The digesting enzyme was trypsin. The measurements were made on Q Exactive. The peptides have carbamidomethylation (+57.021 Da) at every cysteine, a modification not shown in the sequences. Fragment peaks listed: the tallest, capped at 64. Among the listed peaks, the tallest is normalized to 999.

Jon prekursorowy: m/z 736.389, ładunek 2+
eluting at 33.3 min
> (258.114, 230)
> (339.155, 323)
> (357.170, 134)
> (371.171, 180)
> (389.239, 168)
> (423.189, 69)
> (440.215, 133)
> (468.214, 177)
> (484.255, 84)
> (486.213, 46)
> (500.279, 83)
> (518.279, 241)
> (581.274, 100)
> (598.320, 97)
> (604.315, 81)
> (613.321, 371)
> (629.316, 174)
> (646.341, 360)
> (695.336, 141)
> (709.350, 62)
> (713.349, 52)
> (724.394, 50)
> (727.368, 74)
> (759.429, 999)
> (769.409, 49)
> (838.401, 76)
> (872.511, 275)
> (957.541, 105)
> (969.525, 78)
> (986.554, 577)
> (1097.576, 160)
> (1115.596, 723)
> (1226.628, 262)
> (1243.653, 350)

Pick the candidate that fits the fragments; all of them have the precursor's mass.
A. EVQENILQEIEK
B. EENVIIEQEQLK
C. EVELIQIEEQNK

Answer: A (EVQENILQEIEK). Count of matched b and y ions: 11 for A, 0 for B and 1 for C.

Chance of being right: 0.99
Annotation:
- 357.170: b3
- 389.239: y3
- 468.214: b4-H2O
- 486.213: b4
- 500.279: y4-H2O
- 518.279: y4
- 613.321: y10-H2O 2+
- 629.316: y5-NH3
- 646.341: y5
- 695.336: b6-H2O
- 713.349: b6
- 727.368: precursor-H2O 2+
- 759.429: y6
- 872.511: y7
- 969.525: y8-NH3
- 986.554: y8
- 1097.576: y9-H2O
- 1115.596: y9
- 1226.628: y10-NH3
- 1243.653: y10